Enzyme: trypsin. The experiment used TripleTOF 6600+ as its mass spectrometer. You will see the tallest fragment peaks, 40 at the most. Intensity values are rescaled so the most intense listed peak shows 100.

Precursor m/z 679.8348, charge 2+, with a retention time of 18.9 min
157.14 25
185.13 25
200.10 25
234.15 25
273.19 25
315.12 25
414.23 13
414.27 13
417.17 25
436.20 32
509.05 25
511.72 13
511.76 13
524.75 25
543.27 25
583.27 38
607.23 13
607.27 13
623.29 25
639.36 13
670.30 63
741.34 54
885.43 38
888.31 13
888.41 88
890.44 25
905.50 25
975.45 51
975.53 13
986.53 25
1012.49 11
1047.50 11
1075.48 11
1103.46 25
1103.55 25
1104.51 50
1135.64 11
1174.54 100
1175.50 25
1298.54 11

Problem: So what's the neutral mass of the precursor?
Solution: 1357.655 Da, the result of (m/z minus 1.00728) times 2.

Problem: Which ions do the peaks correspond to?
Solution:
234.15: y2 +SK
436.20: y4 +SD
583.27: y5 +F
670.30: y6 +S
741.34: y7 +A
888.41: y8 +F
975.45: y9 +S
1174.54: y11 +AQ
623.29: y12^2+ +A
185.13: b2 +IA
200.10: internal AQ

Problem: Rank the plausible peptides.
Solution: IAAQSFASFSDSK - 99%

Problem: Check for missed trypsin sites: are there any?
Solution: No, none.